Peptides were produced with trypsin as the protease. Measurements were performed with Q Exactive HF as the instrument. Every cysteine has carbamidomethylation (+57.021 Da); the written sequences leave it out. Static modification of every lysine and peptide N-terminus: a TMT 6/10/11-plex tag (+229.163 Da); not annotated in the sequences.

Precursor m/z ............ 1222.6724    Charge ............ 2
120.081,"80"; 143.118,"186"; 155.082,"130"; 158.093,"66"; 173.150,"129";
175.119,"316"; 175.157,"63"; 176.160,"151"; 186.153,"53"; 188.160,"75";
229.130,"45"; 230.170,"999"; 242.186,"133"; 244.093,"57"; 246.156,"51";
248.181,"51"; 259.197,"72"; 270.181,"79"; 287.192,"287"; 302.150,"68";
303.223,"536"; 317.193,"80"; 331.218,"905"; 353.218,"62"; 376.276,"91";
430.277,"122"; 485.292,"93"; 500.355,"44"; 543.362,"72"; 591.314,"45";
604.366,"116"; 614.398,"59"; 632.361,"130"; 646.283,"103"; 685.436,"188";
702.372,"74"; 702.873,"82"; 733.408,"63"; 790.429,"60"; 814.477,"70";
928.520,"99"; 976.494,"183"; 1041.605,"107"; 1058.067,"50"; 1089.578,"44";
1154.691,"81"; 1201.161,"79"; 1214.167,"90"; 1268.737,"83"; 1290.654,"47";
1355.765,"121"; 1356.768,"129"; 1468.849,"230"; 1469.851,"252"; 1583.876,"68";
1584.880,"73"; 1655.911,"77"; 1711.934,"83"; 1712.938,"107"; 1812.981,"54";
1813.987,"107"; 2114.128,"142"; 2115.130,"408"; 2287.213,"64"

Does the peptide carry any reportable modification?
No modifications to list.

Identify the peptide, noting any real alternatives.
{"TPGFTGADLSNLLNEAAILAAR": "high"}

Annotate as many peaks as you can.
120.081	immonium F
155.082	internal PG
158.093	y1-NH3
175.119	y1
229.130	y2-NH3
230.170	cleaved tag
244.093	internal NE
246.156	y2
302.150	internal PGF
303.223	a1
317.193	y3
331.218	b1
430.277	y4
485.292	b3
543.362	y5
604.366	a4
614.398	y6
632.361	b4
685.436	y7
733.408	b5
790.429	b6
814.477	y8
928.520	y9
976.494	b8
1041.605	y10
1089.578	b9
1154.691	y11
1214.167	prec-NH3++
1268.737	y12
1290.654	b11
1355.765	y13
1356.768	y13 iso1
1468.849	y14
1469.851	y14 iso1
1583.876	y15
1584.880	y15 iso1
1711.934	y17
1712.938	y17 iso1
1812.981	y18
1813.987	y18 iso1
2114.128	y21

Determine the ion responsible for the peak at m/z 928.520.
The peak at m/z 928.520 is the ion y9, which here means the last 9 residues (NEAAILAAR), charge 1+.

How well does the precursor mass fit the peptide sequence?
The calculated m/z comes out at 1222.6710, for an error of +1.2 ppm.

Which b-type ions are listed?
b1, b3, b4, b5, b6, b8, b9 and b11.